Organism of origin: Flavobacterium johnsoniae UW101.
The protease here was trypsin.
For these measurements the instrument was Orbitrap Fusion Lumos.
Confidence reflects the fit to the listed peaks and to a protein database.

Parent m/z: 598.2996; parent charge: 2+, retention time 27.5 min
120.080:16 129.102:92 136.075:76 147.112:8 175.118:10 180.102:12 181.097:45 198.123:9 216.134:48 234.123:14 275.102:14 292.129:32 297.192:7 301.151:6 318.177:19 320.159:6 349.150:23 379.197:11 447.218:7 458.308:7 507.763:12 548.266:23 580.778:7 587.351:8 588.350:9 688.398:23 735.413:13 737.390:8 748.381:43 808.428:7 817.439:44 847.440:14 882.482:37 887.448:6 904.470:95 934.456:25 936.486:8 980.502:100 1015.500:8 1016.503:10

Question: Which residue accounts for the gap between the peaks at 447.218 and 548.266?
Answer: The step is 101.048; threonine (T) has residue mass 101.048 and matches it.

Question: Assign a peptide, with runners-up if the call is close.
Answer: {"YQGVSLTENGK": "99%"}

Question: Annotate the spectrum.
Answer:
- y1-H2O, 129.102
- Imm-Y, 136.075
- y1, 147.112
- b2-NH3, 275.102
- b2, 292.129
- y3-NH3, 301.151
- y3, 318.177
- b3, 349.150
- y4, 447.218
- y10-H2O++, 507.763
- y5, 548.266
- y7, 748.381
- y9-NH3, 887.448
- y9, 904.470
- y10-NH3, 1015.500